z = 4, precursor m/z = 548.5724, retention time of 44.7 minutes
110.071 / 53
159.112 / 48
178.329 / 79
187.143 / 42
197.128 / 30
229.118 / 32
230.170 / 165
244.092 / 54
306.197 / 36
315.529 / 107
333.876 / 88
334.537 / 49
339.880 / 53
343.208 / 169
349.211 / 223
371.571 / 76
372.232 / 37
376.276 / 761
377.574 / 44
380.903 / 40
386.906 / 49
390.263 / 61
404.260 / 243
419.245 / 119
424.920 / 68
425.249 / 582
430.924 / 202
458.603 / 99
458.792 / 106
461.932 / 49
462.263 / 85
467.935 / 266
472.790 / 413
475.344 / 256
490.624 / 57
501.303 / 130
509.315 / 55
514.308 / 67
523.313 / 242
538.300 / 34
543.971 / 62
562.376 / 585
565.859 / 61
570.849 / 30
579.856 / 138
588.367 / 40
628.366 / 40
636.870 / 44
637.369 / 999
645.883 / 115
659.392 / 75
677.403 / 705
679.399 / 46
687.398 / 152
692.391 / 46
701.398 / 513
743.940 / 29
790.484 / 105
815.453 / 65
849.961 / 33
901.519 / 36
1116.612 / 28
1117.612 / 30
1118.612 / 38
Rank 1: [TMT6plex]-GYK[TMT6plex]HTLN[Deamidated]QIDSVK[TMT6plex] (confidence 95%)
PTMs: a TMT 6/10/11-plex tag on the N-terminus, a TMT 6/10/11-plex tag on K3, deamidation on N7 and a TMT 6/10/11-plex tag on K13
Calculated monoisotopic mass: 2190.2617 Da
Mass error: -0.6 ppm
Explained intensity: 75%
Bonds covered: 10 of 12
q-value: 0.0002
Neutral mass: 2190.260 Da
Order not fixed by the main ion series: G1-K3
Peak labels:
  637.369 b7++
  376.276 y1+
  677.403 y4+
  562.376 y3+
  425.249 b7+++
  701.398 b8++
  472.790 b4++
  467.935 b8+++
  475.344 y2+
  404.260 b3++
  523.313 b5++
  349.211 b5+++
  230.170 whole tag
  579.856 b6++
  315.529 b4+++
  790.484 y5+
  462.263 y10+++
  659.392 y4-H2O+
  514.308 b5-H2O++
  815.453 b10++
  543.971 b10+++
  244.092 int(N[Deamidated]Q)
  110.071 imm. H
  386.906 b6+++
  692.391 b8-H2O++
  628.366 b7-H2O++
  901.519 y6-NH3+
  849.961 b11-H2O++
  229.118 int(LN[Deamidated])
  570.849 b6-H2O++

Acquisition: The sample material stems from Homo sapiens. Conditions of this sample: material: cultured cells. Enzyme used for proteolysis: trypsin. Fragment spectra were generated by HCD and measured on Orbitrap Fusion Lumos.